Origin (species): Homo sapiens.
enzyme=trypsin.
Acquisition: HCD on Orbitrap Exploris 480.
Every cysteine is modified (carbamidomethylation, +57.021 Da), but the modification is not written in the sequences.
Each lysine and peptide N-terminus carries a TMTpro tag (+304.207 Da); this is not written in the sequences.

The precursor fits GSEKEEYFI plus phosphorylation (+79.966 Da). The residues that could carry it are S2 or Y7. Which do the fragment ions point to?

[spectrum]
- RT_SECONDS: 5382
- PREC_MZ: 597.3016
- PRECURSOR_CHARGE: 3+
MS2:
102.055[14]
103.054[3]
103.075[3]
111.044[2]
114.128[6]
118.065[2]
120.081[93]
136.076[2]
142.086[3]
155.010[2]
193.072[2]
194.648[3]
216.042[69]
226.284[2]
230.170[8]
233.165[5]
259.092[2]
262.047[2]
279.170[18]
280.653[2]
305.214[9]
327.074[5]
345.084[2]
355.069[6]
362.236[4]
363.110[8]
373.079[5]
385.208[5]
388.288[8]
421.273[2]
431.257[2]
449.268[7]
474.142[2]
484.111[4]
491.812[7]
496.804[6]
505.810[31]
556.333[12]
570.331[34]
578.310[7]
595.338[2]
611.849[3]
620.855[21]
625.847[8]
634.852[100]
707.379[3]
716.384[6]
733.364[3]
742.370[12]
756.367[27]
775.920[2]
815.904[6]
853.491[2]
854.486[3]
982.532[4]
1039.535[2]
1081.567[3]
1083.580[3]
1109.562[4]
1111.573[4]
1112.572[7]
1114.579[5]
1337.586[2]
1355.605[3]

The site turns out to be Y7: GSEKEEY[Phospho]FI. Localization to Y7 is in line with b4 2+ at 505.810, b5 2+ at 570.331 and b6 2+ at 634.852; localization to S2 is not.

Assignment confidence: 99%
Labelled peaks: 102.055 imm E; 120.081 imm F; 136.076 imm Y; 216.042 imm Y(ph); 259.092 EE internal; 279.170 y2; 305.214 tag ion; 345.084 EY[Phospho]-CO internal; 355.069 EY[Phospho]-H2O internal; 362.236 b1; 373.079 EY[Phospho] internal; 421.273 a2; 431.257 b2-H2O; 449.268 b2; 496.804 b4-H2O 2+; 505.810 b4 2+; 570.331 b5 2+; 578.310 b3; 625.847 b6-H2O 2+; 634.852 b6 2+; 756.367 b7 2+